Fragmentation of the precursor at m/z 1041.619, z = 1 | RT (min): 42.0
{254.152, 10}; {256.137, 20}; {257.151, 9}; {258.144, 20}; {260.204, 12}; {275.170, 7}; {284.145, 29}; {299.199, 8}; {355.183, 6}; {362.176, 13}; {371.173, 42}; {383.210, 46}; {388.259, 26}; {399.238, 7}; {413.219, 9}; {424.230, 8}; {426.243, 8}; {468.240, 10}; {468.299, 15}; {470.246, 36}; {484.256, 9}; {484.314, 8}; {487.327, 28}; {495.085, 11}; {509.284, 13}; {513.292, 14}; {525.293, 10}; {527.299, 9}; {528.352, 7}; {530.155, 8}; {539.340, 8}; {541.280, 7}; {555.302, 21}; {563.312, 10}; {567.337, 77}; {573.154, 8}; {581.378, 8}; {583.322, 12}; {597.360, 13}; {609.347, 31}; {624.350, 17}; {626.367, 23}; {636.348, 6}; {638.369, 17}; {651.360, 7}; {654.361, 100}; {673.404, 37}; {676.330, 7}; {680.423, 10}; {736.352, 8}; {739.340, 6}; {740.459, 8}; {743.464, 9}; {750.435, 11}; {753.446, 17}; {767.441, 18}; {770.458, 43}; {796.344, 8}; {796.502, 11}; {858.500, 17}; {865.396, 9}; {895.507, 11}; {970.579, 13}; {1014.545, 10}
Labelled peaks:
b6	654.361
int PWV	383.210
y6	770.458
int SPW	371.173
y5	673.404
int SPWV	470.246
y4	487.327
y3	388.259
a6	626.367
b5	555.302
b7	767.441
int PWVIQ	624.350
y6-NH3	753.446
y8	970.579
b8	895.507
a5	527.299
int LSPW	484.256
y2	275.170
int WVI	399.238
b6-H2O	636.348
Sequence: ALSPWVIQK [near certain, 99%]
Modified residues: none
Molecular formula: C50H80N12O12
Monoisotopic mass: 1040.6019 Da
Explained intensity: 48%
Bonds covered: 7 of 8
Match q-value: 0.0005
Species: Homo sapiens
Order not fixed by the main ion series: L2-S3

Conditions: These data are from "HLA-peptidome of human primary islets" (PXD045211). Derived from Homo sapiens. Experimental condition: material: pancreatic islets; clinical group: non-diabetic donor; treatment: none (untreated); extract: HLA class I-bound peptides (W6/32 immunoprecipitation). No digest: the peptides were measured without adding a protease. Acquisition instrument: timsTOF SCP.